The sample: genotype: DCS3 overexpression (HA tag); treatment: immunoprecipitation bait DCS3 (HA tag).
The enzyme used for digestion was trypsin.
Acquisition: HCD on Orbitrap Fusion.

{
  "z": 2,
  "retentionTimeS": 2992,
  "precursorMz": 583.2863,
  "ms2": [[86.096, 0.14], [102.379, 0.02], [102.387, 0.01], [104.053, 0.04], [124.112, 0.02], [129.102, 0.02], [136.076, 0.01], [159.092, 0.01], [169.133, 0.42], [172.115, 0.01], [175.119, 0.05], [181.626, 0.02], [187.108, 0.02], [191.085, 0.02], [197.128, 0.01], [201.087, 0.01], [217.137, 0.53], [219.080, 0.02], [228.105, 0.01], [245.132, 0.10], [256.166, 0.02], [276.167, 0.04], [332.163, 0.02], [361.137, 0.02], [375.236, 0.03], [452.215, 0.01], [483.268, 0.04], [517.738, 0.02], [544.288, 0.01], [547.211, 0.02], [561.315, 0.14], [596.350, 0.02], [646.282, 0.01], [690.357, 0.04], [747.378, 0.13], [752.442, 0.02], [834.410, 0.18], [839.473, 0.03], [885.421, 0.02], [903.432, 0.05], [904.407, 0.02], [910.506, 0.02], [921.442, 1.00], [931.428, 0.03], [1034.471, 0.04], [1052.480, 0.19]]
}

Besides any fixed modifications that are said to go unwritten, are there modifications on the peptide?
No modification to report.

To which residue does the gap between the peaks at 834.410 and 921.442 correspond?
The match is serine (S): gap 87.032, residue mass 87.032.

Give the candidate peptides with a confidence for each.
IMSSGEWVTR (confidence 99%)

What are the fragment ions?
86.096 is Imm-L/I, 104.053 is Imm-M, 159.092 is Imm-W, 175.119 is y1, 191.085 is int MS-CO, 217.137 is a2, 219.080 is int MS, 245.132 is b2, 276.167 is y2, 332.163 is b3, 361.137 is int SSGE, 375.236 is y3, 452.215 is y8-H2O++, 517.738 is y9-H2O++, 544.288 is y4-NH3, 561.315 is y4, 690.357 is y5, 747.378 is y6, 834.410 is y7, 903.432 is y8-H2O, 921.442 is y8, 1034.471 is y9-H2O, 1052.480 is y9

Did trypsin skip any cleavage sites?
None were missed.

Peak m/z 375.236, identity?
m/z 375.236 is assigned as y3, that is, the last 3 residues (VTR), charge 1+.

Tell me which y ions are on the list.
y1, y2, y3, y4, y5, y6, y7, y8 and y9.

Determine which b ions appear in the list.
b2 and b3.